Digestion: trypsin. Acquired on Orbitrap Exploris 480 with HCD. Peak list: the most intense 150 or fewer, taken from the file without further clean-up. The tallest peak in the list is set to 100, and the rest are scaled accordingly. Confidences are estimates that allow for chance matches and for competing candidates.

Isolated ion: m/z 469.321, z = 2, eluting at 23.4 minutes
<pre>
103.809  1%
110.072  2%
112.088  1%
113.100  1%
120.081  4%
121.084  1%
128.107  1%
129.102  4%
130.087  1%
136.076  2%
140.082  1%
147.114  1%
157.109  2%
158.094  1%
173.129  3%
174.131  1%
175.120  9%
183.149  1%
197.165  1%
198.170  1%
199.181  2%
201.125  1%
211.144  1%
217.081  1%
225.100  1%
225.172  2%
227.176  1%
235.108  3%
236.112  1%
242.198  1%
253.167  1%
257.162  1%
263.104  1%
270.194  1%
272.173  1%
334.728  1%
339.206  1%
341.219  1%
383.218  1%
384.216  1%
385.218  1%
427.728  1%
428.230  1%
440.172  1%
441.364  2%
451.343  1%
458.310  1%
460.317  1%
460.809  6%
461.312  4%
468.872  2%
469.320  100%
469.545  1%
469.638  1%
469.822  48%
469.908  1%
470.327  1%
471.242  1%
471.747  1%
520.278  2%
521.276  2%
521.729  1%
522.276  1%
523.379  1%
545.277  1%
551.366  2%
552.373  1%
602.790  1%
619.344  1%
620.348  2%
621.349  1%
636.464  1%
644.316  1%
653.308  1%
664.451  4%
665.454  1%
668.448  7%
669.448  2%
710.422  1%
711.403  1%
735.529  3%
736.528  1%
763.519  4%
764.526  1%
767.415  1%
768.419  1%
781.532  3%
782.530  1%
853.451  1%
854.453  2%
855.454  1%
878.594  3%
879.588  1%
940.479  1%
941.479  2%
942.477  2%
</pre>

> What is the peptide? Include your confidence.
- RLPLALVR (confident)

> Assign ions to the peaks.
immonium R-NH3 112.088, y1-H2O 157.109, y1-NH3 158.094, y1 175.120, a2 242.198, b2-NH3 253.167, y2-NH3 257.162, b2 270.194, y6(2+) 334.728, y4 458.310, p-H2O(2+) 460.317, p-NH3(2+) 460.809, p-NH3(2+) 13C 461.312, p(2+) 469.320, p(2+) 13C 469.822, p(2+) 13C2 470.327, b5 551.366, b5 13C 552.373, b6 664.451, b6 13C 665.454, y6 668.448, y6 13C 669.448, a7 735.529, a7 13C 736.528, b7 763.519, b7 13C 764.526, y7 781.532, y7 13C 782.530

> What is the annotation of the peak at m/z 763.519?
The ion at m/z 763.519 is b7, corresponding to the first 7 residues (RLPLALV), charge 1+.